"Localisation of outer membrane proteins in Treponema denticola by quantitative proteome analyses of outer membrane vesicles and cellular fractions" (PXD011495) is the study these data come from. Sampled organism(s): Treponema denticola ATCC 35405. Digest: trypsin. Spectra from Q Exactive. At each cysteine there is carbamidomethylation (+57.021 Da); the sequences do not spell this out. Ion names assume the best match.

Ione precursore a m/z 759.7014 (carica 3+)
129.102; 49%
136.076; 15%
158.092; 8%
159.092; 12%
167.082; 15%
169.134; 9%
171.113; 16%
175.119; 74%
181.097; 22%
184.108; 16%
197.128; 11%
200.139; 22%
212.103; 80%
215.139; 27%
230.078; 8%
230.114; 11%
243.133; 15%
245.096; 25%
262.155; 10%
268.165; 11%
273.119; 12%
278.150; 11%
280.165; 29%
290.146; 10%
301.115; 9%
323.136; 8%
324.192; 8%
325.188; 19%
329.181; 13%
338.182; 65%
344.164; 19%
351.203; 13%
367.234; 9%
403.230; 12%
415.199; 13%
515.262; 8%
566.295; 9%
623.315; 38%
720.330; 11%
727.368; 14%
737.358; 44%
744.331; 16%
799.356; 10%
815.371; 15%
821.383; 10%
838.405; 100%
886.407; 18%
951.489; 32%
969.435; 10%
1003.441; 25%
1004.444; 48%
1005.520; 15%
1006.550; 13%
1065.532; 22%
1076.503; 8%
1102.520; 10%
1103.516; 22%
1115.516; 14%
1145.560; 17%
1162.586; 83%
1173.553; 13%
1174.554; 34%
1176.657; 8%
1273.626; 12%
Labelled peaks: {"136.076": "Imm-Y", "158.092": "y1-NH3", "159.092": "Imm-W", "175.119": "y1", "184.108": "internal PN-CO", "197.128": "internal IT-H2O", "200.139": "b2", "212.103": "internal PN", "215.139": "internal IT", "230.078": "internal ND", "230.114": "internal TQ", "273.119": "y2-NH3", "290.146": "y2", "301.115": "internal NDA", "325.188": "internal PNI", "329.181": "b3", "403.230": "y3", "515.262": "b4", "566.295": "y4", "623.315": "y5", "720.330": "y6-NH3", "737.358": "y6", "744.331": "b6", "815.371": "b7", "821.383": "y7-NH3", "838.405": "y7", "886.407": "b8", "951.489": "y8", "969.435": "b9-H2O", "1065.532": "y9", "1115.516": "b10", "1145.560": "y10-NH3", "1162.586": "y10", "1273.626": "y11-NH3"}
Interpretation: AKEWNDAATQPNITNGYIDR [high, 99%]
Modified residues: none
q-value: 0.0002
Protein: Oligopeptide/dipeptide ABC transporter, periplasmic peptide-binding protein, putative (TDE_0985, Q73P15)
Residues: 324-343
Neutral mass: 2276.082 Da
Residues whose order the peaks leave open: A1-K2, N5-D6, T9-Q10
Likely co-fragmented peptide: M[Oxidation]PVAVGFTTGSDYR, 2+, precursor 758.86. Ions: b2 245.096, y2 338.182, b3 344.164, b4 415.199, y7 799.356, y10 1102.520, y11 1173.553